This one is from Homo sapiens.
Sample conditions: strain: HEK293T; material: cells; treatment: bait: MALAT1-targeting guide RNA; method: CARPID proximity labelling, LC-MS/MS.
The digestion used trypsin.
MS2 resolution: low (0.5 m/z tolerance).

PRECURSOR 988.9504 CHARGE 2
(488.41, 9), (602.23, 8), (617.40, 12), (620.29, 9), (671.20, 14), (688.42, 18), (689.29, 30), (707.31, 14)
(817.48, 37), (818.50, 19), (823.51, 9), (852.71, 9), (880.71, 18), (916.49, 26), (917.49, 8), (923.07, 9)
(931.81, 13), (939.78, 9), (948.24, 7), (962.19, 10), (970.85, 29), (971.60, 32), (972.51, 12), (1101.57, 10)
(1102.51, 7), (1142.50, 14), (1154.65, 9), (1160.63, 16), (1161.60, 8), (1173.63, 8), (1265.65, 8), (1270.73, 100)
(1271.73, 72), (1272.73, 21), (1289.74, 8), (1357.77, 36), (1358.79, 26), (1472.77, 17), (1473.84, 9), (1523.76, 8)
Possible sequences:
1. N[Deamidated]GTSGSDSPGQ[Deamidated]AVEAEEIVK	90%
Modifications: deamidation on N1 and deamidation on Q11
Chemical formula: C80H129N21O37
Cleavages seen: 11 of 19
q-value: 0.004
Organism: Homo sapiens
Marked peaks: 1270.73 is y_12, 1271.73 is y_12 isotope, 817.48 is y_7, 1357.77 is y_13, 689.29 is b_8-H2O, 916.49 is y_8, 1358.79 is y_13 isotope, 818.50 is y_7 isotope, 688.42 is y_6, 1472.77 is y_14, 1160.63 is b_13, 707.31 is b_8, 1142.50 is b_13-H2O, 931.81 is y_19^2, 617.40 is y_5, 620.29 is b_7, 1473.84 is y_14 isotope, 488.41 is y_4, 852.71 is y_17^2, 1173.63 is y_11, 602.23 is b_7-H2O, 917.49 is y_8 isotope, 1161.60 is b_13 isotope